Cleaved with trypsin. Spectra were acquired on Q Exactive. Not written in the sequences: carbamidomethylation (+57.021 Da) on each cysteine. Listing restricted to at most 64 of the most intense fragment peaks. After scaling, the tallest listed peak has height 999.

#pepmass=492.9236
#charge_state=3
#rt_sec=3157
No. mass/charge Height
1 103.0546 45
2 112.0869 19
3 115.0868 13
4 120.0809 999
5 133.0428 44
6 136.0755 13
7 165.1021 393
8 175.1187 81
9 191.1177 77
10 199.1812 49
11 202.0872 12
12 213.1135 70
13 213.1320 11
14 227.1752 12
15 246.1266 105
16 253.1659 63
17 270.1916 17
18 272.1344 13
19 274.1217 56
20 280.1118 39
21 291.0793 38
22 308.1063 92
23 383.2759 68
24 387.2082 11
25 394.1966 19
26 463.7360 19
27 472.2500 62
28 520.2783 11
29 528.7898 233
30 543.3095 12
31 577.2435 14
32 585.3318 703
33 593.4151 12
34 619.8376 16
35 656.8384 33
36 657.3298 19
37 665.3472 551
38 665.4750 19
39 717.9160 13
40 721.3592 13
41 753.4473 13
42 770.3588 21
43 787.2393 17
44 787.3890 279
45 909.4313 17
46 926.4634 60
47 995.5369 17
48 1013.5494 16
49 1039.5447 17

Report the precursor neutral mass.
Taking the proton mass 1.00728 off the m/z and then multiplying by 3 gives 1475.749 Da.

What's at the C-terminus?
R, that is, arginine.

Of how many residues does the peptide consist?
Residues: 11.

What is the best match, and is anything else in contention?
FCLIRPLCQNR
How sure: 99%
Runners-up: none in contention

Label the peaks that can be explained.
mz,ion
120.0809,F immonium
585.3318,y9++
665.3472,y10++
787.3890,y6+
528.7898,y8++
246.1266,CL-CO internal
308.1063,b2+
175.1187,y1+
383.2759,LIR internal
472.2500,y7++
926.4634,y7-NH3+
274.1217,CL internal
199.1812,LI-CO internal
133.0428,C(cam) immonium
280.1118,a2+
656.8384,y10-NH3++
770.3588,y6-NH3+
394.1966,y6++
112.0869,R-NH3 immonium
463.7360,y7-NH3++
1039.5447,y8-NH3+
270.1916,IR internal
272.1344,y2-NH3+
543.3095,CLIR internal
227.1752,LI internal
520.2783,y8-NH3++
387.2082,CLI internal